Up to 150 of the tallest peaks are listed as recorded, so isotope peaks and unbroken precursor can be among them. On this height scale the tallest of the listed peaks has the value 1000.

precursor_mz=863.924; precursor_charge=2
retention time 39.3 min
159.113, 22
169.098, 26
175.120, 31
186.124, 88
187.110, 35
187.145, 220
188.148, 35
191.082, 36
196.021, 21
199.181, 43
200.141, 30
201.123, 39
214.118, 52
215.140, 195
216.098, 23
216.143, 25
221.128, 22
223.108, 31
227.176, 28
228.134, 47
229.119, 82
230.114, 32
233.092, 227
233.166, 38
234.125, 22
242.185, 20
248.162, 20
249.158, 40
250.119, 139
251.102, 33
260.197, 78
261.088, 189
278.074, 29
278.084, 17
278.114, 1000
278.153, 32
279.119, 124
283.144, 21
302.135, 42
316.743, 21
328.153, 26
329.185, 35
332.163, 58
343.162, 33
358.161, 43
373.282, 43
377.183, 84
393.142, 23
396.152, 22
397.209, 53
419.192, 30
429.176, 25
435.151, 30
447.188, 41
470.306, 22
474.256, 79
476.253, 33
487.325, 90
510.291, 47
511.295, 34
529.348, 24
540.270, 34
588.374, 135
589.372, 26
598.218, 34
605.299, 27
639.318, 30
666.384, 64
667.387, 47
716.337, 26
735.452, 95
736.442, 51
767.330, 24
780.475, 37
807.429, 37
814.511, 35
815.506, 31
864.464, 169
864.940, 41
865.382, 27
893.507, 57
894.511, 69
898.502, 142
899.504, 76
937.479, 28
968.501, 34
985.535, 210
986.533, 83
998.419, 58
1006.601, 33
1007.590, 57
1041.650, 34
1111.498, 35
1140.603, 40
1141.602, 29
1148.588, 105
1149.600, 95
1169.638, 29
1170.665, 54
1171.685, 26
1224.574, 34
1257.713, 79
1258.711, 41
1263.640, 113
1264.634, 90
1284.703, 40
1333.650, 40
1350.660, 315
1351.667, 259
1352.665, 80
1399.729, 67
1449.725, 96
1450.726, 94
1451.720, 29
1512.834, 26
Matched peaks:
ion	m/z
y2 +LK	260.197
y3 +L	373.282
y4 +N	487.325
y5 +T	588.374
y7 +YF	898.502
y8 +S	985.535
y9 +Y	1148.588
y10 +D	1263.640
y11 +S	1350.660
y12 +V	1449.725
b2 +YN	278.114
b3 +V	377.183
y2-H2O	242.185
y8-NH3	968.501
y11-NH3	1333.650
b2-NH3	261.088
b4-NH3	447.188
a2	250.119
internal VS-CO	159.113
internal VS-H2O	169.098
internal NV-CO	186.124
internal VS	187.110
internal LL-CO	199.181
internal NL-CO	200.141
internal NV	214.118
internal TN	216.098
internal YS-CO	223.108
internal LL	227.176
internal NL	228.134
internal YS-H2O	233.092
internal YS	251.102
internal VSD	302.135
internal TNL	329.185
internal FTNL	476.253
b2 isotope	279.119
y7 isotope	899.504
y8 isotope	986.533
y9 isotope	1149.600
y10 isotope	1264.634
y11 isotope	1351.667
y11 2nd isotope	1352.665
y12 isotope	1450.726
y12 2nd isotope	1451.720
Candidate sequences:
1. YNVSDYSYFTNLLK	99%
Mods: none | Theoretical neutral mass: 1725.8250 Da | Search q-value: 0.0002 | Order not fixed by the main ion series: Y1-N2, Y8-F9, L13-K14
Likely co-fragmented peptide: LDEISENLATIIIQR, 2+, precursor 864.48. Ions: y1 175.120, b2 229.119, b3 358.161, y4 529.348, y7 814.511, y9 1041.650, y11 1257.713

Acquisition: Recorded for this sample: organism: Plasmodium falciparum; strain: NF54; extract: streptavidin pull-down of biotinylated proteins; method: nanoLC-MS/MS Orbitrap Exploris 480 DDA positive mode. The protease here was trypsin. Method used for fragmentation: HCD.